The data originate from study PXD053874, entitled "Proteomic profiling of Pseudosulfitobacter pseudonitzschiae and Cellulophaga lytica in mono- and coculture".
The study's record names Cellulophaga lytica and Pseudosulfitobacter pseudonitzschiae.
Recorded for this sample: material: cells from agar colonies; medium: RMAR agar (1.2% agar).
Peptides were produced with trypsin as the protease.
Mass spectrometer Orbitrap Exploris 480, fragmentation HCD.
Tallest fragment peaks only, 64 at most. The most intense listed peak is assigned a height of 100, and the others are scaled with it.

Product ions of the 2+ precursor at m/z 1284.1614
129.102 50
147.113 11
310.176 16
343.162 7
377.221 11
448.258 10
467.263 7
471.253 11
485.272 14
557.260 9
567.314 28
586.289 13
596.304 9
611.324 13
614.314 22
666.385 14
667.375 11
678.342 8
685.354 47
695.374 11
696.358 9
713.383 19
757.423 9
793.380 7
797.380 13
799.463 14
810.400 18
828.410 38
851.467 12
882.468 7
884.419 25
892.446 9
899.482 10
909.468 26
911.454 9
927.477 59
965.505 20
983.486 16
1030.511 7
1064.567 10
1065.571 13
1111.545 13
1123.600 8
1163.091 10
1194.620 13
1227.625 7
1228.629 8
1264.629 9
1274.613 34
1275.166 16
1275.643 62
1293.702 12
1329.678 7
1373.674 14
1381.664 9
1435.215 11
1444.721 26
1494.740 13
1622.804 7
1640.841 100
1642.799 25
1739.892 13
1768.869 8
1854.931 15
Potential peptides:
1) EIKNEVDVPVAVYQVSGEYAMVK (secure)
Formula: C115H183N27O37S; Monoisotopic mass: 2566.2989 Da; Precursor mass error: +3.6 ppm
What each peak is: y1-H2O = 129.10; y1 = 147.11; internal NEV = 343.16; y3 = 377.22; y4 = 448.26; b4-H2O = 467.26; internal KNEV = 471.25; b4 = 485.27; b5-H2O = 596.30; y5 = 611.32; b5 = 614.31; y12-H2O^2 = 678.34; b6-H2O = 695.37; b6-NH3 = 696.36; b6 = 713.38; y7 = 797.38; b7-H2O = 810.40; b7 = 828.41; y8 = 884.42; a8 = 899.48; b8-H2O = 909.47; b8 = 927.48; y9 = 983.49; y10 = 1111.55; b10 = 1123.60; y21^2 = 1163.09; y11 = 1274.61; precursor-NH3^2 = 1275.64; b12 = 1293.70; y12 = 1373.67; y13 = 1444.72; y15 = 1640.84; y16 = 1739.89; y17 = 1854.93
Probable co-eluting peptide: ANSGVFLQDRYEIQVLDNNNNDTYVNGQVGSIYK/3 at m/z 1283.29, with y2 = 310.18; y5 = 567.31; y6 = 666.39; y8 = 851.47; y9 = 965.51; y10 = 1064.57